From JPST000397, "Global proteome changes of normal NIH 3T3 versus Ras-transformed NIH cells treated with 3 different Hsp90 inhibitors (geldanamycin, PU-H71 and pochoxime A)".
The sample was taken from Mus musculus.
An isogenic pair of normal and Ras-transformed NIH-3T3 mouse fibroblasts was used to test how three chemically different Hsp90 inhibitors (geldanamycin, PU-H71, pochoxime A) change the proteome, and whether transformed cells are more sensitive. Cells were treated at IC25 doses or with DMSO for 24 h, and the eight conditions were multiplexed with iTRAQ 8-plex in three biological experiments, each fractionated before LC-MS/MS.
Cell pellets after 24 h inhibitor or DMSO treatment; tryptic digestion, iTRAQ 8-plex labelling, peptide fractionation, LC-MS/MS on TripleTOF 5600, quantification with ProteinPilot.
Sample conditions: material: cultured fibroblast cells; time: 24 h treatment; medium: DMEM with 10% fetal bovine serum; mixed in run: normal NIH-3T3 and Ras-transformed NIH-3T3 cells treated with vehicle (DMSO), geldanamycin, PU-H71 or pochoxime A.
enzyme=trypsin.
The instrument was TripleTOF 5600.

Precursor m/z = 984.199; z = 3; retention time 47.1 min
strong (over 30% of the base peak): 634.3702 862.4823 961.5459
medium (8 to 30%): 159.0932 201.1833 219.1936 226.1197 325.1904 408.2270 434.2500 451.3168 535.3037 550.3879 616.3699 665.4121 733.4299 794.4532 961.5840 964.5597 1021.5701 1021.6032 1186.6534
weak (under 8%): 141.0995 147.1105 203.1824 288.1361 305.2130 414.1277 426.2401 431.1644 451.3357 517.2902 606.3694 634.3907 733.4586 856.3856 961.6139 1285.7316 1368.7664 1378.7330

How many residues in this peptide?
21 amino acid residues.

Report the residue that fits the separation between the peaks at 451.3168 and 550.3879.
The gap comes to 99.0711. The residue that fits is valine (V), residue mass 99.0684.

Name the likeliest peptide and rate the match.
[iTRAQ8plex]-ETVVEVPQVTWEDIGGLEDVK[iTRAQ8plex] (0.99)

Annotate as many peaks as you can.
b6+ at 961.5459 | b5+ at 862.4823 | b3+ at 634.3702 | int PQ at 226.1197 | b4+ at 733.4299 | y7+ at 1021.5701 | y1+ at 451.3168 | b2+ at 535.3037 | y6+ at 964.5597 | y2+ at 550.3879 | b1+ at 434.2500 | y4+ at 794.4532 | immonium W at 159.0932 | y3+ at 665.4121 | b3-H2O+ at 616.3699 | b8+ at 1186.6534 | b9+ at 1285.7316 | int TW at 288.1361 | intact tag at 305.2130 | b10-H2O+ at 1368.7664 | a3+ at 606.3694 | b2-H2O+ at 517.2902 | y10+ at 1378.7330

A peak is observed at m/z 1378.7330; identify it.
The annotation at m/z 1378.7330 is y10+, which stands for the last 10 residues (EDIGGLEDVK), charge 1+.

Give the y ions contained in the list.
y1, y2, y3, y4, y6, y7 and y10.

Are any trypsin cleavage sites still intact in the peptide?
None were missed.

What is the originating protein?
Transitional endoplasmic reticulum ATPase (Vcp, Q01853), residues 466 to 486.